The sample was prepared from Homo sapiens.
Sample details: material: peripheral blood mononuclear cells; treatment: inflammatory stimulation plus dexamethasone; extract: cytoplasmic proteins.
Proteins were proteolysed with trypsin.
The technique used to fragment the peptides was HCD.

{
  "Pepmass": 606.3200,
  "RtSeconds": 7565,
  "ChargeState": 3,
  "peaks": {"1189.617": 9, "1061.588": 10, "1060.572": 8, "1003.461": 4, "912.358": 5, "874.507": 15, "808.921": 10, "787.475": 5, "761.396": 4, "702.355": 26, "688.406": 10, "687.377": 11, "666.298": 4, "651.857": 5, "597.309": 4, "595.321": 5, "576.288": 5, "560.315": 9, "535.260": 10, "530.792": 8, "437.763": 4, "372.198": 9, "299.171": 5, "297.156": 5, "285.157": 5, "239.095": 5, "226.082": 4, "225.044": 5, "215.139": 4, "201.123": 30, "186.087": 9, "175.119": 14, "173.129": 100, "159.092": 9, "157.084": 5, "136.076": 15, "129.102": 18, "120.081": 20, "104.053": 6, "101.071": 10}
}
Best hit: SLENAIEWSVKSGQIR
Conf.: 90%
Also possible: -
Modified residues: none
Molecular formula: C79H129N23O26
Mass error: -5.4 ppm
Intensity explained: 62%
Bonds covered: 10 of 15
From protein: Protein phosphatase methylesterase 1 (PPME1, Q9Y570)
Protein's organism: Homo sapiens
Neutral mass: 1815.938 Da
Residues whose order the peaks leave open: S1-L2, E3-N4, S12-I15
Peak identities:
101.071,immonium Q
159.092,immonium W
173.129,a2
175.119,y1
186.087,internal NA
201.123,b2
299.171,internal NAI
437.763,y8^2
530.792,y9^2
560.315,y5
595.321,y10^2
651.857,y11^2
687.377,y12^2
688.406,y6
787.475,y7
808.921,y14^2
874.507,y8
1060.572,y9
1189.617,y10